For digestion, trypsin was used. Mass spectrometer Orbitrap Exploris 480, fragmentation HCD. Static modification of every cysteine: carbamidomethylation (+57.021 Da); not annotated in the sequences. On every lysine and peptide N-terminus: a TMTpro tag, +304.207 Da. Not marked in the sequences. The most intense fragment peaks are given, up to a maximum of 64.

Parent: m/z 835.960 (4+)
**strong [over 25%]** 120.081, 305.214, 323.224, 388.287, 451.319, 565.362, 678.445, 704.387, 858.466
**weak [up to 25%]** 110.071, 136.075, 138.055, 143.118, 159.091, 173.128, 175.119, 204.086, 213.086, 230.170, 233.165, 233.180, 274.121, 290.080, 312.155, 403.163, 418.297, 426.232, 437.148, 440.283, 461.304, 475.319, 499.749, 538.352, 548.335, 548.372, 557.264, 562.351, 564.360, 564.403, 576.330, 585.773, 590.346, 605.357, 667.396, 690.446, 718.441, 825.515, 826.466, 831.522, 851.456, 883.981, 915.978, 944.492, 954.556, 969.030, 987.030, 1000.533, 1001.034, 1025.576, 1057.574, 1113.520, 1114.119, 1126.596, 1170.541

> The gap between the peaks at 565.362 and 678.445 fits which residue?
The gap equals 113.083 and corresponds to leucine or isoleucine (L/I), which has a residue mass of 113.084.

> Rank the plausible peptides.
IGN[Deamidated]NFM[Oxidation]DGLKDGIILCEFINK
Estimated probability: 95%

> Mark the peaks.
[(451.319, "y1"), (565.362, "y2"), (678.445, "y3"), (825.515, "y4"), (954.556, "y5"), (418.297, "b1"), (475.319, "b2"), (590.346, "b3"), (704.387, "b4"), (851.456, "b5"), (1113.520, "b7"), (1170.541, "b8"), (858.466, "b10^2+"), (915.978, "b11^2+"), (944.492, "b12^2+"), (1001.034, "b13^2+"), (1057.574, "b14^2+"), (1114.119, "b15^2+"), (548.335, "y2-NH3"), (562.351, "a3"), (274.121, "internal LC"), (290.080, "internal CE"), (403.163, "internal LCE"), (437.148, "internal CEF"), (605.357, "internal KDG"), (718.441, "internal DGLK"), (120.081, "imm. F"), (305.214, "tag ion")]